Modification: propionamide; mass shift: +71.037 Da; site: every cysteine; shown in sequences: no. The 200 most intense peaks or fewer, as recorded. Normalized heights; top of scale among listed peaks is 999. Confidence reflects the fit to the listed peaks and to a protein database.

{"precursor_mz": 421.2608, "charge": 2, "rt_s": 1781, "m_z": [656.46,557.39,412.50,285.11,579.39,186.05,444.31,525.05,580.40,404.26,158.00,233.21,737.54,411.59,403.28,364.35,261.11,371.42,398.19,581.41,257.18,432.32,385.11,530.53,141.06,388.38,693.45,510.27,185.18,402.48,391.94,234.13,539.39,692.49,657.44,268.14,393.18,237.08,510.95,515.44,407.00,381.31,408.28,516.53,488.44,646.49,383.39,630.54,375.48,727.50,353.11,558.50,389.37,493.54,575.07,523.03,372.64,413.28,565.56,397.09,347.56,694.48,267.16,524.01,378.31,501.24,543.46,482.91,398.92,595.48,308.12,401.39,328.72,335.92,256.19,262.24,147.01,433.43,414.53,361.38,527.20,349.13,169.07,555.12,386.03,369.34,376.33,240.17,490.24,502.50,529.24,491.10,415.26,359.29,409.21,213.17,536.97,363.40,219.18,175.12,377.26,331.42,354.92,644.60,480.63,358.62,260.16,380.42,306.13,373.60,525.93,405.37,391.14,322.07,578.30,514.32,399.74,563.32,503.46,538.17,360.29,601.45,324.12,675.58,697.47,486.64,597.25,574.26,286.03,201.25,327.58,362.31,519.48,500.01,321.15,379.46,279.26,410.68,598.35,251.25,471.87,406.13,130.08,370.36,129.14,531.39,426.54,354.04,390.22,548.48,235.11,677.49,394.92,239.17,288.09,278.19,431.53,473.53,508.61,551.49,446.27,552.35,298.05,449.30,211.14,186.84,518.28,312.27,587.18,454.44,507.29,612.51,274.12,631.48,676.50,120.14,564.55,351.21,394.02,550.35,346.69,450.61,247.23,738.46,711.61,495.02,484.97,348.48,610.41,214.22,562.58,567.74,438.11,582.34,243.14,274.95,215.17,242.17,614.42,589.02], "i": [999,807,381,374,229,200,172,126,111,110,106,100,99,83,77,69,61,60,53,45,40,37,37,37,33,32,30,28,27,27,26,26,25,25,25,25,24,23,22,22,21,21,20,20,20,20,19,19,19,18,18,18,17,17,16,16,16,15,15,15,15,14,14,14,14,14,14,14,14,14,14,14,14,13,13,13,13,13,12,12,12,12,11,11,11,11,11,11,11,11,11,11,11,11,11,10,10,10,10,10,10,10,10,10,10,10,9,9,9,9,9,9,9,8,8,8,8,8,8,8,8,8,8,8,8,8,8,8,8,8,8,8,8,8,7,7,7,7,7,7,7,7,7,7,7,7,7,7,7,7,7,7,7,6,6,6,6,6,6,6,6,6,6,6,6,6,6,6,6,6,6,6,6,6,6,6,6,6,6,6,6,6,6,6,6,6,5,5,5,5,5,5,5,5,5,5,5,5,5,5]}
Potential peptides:
1. NAVLPLSK: secure
PTMs: none
Formula: C38H68N10O11
Error: +0.2 ppm
Explained intensity: 52%
Precursor neutral mass: 840.507 Da
Stretches of unproven order: P5-L6, S7-K8
Ions assigned:
158.00,a2
186.05,b2
234.13,y2
257.18,a3
268.14,b3-NH3
285.11,b3
364.35,y7 2+
381.31,b4-NH3
398.19,b4
412.50,p-H2O 2+
444.31,y4
539.39,y5-H2O
557.39,y5
558.50,y5 13C
656.46,y6
657.44,y6 13C

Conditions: Conditions of this sample: run type: fraction series; organism: Methanosaeta and Candidatus Velamenicoccus archaeovorus (enrichment culture); material: cells; medium: methanogenic medium with limonene as carbon source; extract: 10 000 S pellet (10kS cells); fraction: gel slice 04. The peptides result from digestion with trypsin. The fragmentation method was CID, and the measurements were made on LTQ Orbitrap Velos. Expect fragment mass errors of up to 0.5 m/z.